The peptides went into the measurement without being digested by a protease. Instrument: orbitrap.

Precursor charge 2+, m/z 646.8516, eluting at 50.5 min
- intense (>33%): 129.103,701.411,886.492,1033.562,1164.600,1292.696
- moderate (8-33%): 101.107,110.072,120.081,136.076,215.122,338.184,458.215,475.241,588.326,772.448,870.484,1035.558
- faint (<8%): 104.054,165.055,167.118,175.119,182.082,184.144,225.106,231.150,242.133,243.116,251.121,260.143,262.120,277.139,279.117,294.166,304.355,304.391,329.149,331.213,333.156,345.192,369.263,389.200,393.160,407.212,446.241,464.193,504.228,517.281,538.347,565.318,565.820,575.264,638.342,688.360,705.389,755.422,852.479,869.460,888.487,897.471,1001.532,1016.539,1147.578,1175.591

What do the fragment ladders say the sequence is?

Taking the precursor at m/z 646.8516 with its charge of 2+, we get a neutral mass of 1291.689 Da.

From a start of water plus a proton (19.018), the y ions read from the C-terminal end:
y1 182.082: +163.064 = Y
y2 338.184: +156.102 = R
y3 475.241: +137.057 = H
y4 588.326: +113.085 = L/I
y5 701.411: +113.085 = L/I
y6 772.448: +71.037 = A
y7 886.492: +114.044 = N
y8 1033.562: +147.070 = F
y9 1164.600: +131.038 = M
Beyond the last y ion, up to the whole peptide (MH+): 128.10 = K

We read the b series from the N-terminus, starting from a proton (1.007):
b2 260.143: +259.136 = a gap that fits K + M (order open)
b3 407.212: +147.069 = F

It matches KMFNALIHRY, which is 1291.686 Da by calculation. The steps do not tell L from I, so the letters chosen there are not shown by the ladders.

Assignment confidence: confident
Fragment ions: 1033.562 y8 | 1164.600 y9 | 886.492 y7 | 1292.696 parent | 701.411 y5 | 772.448 y6 | 588.326 y4 | 475.241 y3 | 136.076 Imm-Y | 120.081 Imm-F | 338.184 y2 | 458.215 y3-NH3 | 110.072 Imm-H | 101.107 a1 | 182.082 y1 | 104.054 Imm-M | 389.200 b3-H2O | 260.143 b2 | 407.212 b3 | 1016.539 y8-NH3 | 869.460 y7-NH3 | 251.121 internal MF-CO | 333.156 internal FNA | 504.228 b4-NH3 | 638.342 parent-NH3++ | 393.160 internal MFN | 575.264 b5-NH3 | 262.120 internal FN | 243.116 b2-NH3 | 517.281 y8++ | 446.241 internal FNAL | 1147.578 y9-NH3 | 294.166 internal HR | 279.117 internal MF | 755.422 y6-NH3 | 242.133 b2-H2O